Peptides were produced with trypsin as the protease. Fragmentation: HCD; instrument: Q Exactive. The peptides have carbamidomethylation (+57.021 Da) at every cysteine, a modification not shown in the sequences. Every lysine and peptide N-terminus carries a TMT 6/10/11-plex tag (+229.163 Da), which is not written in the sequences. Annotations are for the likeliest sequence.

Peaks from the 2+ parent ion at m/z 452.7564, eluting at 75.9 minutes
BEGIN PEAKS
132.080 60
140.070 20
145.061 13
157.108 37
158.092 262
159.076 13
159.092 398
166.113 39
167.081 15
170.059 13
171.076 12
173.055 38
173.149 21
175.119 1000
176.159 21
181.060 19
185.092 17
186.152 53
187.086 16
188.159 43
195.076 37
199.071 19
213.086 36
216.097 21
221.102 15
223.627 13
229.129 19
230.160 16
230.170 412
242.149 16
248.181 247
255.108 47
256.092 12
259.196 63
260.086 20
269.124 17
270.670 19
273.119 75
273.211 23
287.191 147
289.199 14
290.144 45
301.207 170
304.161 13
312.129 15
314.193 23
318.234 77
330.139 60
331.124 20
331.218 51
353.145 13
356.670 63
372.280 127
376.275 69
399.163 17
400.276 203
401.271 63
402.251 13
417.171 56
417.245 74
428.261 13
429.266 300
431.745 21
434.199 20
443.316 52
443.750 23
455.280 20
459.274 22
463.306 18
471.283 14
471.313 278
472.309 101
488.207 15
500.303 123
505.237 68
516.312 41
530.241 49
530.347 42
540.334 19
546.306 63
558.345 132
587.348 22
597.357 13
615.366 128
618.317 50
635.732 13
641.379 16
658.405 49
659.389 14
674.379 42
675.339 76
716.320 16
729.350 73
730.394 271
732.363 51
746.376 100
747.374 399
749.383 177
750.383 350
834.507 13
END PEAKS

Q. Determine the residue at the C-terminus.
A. Arginine, R.

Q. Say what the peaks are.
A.
- 175.119: y1
- 290.144: y2
- 434.199: y4
- 505.237: y5
- 618.317: y6
- 287.191: b1
- 400.276: b2
- 471.313: b3
- 558.345: b4
- 615.366: b5
- 730.394: b6
- 157.108: y1-H2O
- 158.092: y1-NH3
- 273.119: y2-NH3
- 330.139: y3-NH3
- 417.171: y4-NH3
- 488.207: y5-NH3
- 540.334: b4-H2O
- 597.357: b5-H2O
- 259.196: a1
- 372.280: a2
- 443.316: a3
- 530.347: a4
- 443.750: p-H2O++
- 216.097: int. ASG
- 260.086: int. SGD
- 331.124: int. ASGD
- 230.170: intact tag

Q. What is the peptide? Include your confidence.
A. GLASGDR
How sure: 99%